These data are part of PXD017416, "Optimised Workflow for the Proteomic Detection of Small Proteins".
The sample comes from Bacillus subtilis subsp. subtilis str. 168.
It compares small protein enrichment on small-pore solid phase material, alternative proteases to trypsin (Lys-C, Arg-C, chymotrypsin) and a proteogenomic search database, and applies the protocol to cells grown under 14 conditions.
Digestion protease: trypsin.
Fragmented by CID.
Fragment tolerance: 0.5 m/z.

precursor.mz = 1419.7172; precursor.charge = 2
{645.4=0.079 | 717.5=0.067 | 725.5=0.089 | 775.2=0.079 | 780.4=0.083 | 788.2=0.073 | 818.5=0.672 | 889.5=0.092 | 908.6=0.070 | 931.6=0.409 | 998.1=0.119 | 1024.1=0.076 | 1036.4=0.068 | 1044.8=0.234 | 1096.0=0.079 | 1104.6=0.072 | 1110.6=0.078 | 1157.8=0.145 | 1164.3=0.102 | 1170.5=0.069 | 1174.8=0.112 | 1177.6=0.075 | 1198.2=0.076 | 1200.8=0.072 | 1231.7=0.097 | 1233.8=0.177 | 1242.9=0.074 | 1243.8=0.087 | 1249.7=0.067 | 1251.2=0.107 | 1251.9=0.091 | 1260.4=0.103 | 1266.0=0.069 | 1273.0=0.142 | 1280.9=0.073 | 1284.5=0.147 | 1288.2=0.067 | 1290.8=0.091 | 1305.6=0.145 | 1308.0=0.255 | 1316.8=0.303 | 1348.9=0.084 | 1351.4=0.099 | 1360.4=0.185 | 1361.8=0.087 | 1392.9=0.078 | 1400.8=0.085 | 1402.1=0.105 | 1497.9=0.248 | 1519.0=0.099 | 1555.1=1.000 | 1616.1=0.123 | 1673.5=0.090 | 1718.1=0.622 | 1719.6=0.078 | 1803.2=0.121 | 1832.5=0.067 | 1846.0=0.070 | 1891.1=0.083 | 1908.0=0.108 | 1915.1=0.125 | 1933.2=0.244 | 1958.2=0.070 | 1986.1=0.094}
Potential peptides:
* YDNLLDATSQYGPQDLLLGRDGLIST, probability 99%
Monoisotopic mass: 2837.4083 Da; Error: +4.1 ppm; Explained intensity: 58%; Species: Bacillus subtilis; Neutral mass: 2837.420 Da; Peptide ends: one end was not made by the enzyme; Order taken from the database: Y1-D2, N3-L5, D6-T8, G19-L23
Peak identities:
m/z 818.5: y8
m/z 931.6: y9
m/z 1044.8: y10
m/z 1157.8: y11
m/z 1273.0: y12
m/z 1400.8: y13
m/z 1497.9: y14
m/z 1555.1: y15
m/z 1718.1: y16
m/z 1846.0: y17
m/z 1933.2: y18
m/z 1110.6: y21^2
m/z 1280.9: y24^2
m/z 1284.5: b11
m/z 1908.0: b17
m/z 1260.4: b23^2
m/z 1316.8: b24^2
m/z 1360.4: b25^2
m/z 1915.1: y18-H2O
m/z 717.5: b6-NH3
m/z 889.5: b8-NH3
m/z 1104.6: b10-NH3
m/z 1891.1: b17-NH3